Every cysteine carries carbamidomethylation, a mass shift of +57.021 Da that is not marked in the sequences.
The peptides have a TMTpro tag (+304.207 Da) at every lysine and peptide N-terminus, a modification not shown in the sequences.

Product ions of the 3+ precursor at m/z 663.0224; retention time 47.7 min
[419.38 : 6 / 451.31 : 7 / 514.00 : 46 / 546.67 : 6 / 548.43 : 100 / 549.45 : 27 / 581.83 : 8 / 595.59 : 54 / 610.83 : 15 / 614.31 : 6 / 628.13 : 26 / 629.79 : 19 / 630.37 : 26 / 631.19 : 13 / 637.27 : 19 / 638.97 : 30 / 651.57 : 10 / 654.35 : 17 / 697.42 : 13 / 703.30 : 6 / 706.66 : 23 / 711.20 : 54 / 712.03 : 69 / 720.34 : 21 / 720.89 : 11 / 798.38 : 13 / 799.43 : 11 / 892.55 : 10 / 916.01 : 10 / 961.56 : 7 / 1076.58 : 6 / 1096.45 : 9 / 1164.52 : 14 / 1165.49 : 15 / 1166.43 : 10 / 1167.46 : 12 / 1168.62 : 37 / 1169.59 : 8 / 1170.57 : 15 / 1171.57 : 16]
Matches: {"IQHNNDYSYPK": "99%"}
Molecular formula: C77[13C]14H137N19[15N]4O26
Calculated mass: 1986.0456 Da
Explained intensity: 49%
Backbone bonds with an ion: 6 of 10
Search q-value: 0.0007
From protein: Trafficking protein particle complex 8 (Trappc8, A0A286YCX6)
Position in protein: 173-183
Taxon: Mus musculus
Measured neutral mass: 1986.045 Da
Order taken from the database: I1-N5
What each peak is:
548.43  y2
711.20  y3
595.59  y7^2+ or b7^2+
514.00  b6^2+
638.97  b8^2+
549.45  y2 iso1
720.34  b9^2+
629.79  b8-H2O^2+
1171.57  b7-H2O
798.38  y4
451.31  y1
961.56  y5
1076.58  y6

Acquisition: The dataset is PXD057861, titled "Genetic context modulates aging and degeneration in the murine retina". The sample was sourced from Mus musculus. Recorded for this sample: material: retina; mixed conditions: nine mouse strains at 4, 12 and 18 months, both sexes, plus pooled carrier channel. The proteins had been digested by trypsin. The instrument was Orbitrap Eclipse, and the fragmentation method was CID. Expect fragment mass errors of up to 0.5 m/z.